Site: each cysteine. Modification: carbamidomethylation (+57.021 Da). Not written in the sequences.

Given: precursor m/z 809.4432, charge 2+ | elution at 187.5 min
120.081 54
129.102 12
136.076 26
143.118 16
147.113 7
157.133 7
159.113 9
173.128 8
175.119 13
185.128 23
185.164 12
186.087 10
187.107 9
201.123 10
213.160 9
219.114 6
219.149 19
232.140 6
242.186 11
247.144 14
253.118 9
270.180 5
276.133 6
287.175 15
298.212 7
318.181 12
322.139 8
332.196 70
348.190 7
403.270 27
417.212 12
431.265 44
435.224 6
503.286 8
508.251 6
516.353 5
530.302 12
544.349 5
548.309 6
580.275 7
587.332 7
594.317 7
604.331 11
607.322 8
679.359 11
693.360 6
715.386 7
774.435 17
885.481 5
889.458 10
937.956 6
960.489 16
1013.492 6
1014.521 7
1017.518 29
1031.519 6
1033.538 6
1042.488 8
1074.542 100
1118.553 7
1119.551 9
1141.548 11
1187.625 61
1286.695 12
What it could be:
#1 LAFVIGGADGLTNELK 99%
Calculated mass: 1616.8774 Da; Matched intensity: 65%; Cleavages seen: 10 of 15; Neutral mass: 1616.872 Da; Residues whose order the peaks leave open: L1-A2, G7-A8, G10-L11, N13-L15
Ions assigned: 120.081 immonium F, 129.102 y1-H2O, 147.113 y1, 157.133 a2, 185.128 b2, 185.164 int. VI-CO, 186.087 int. GGA, 213.160 int. VI, 219.114 int. AF, 219.149 int. FV-CO, 242.186 y2-H2O, 247.144 int. FV, 270.180 int. VIG, 318.181 int. AFV, 332.196 b3, 403.270 a4, 431.265 b4, 503.286 y4, 516.353 a5, 544.349 b5, 594.317 y12²⁺, 604.331 y5, 774.435 y7, 889.458 y8, 1017.518 y10, 1074.542 y11, 1187.625 y12, 1286.695 y13

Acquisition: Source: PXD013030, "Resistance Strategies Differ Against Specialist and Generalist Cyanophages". The study examines how naturally resistant marine Synechococcus cyanobacteria resist infection by specialist and generalist cyanophages, and whether resistance acts outside the cell (blocking entry) or inside it (arrest during infection). Proteomics was run on cyanobacterial cultures infected with cyanophages, plus an uninfected culture. Sample conditions: organism: Synechococcus; treatment: cyanophage infection. Digestion: trypsin. Instrument: Q Exactive (fragmentation by HCD).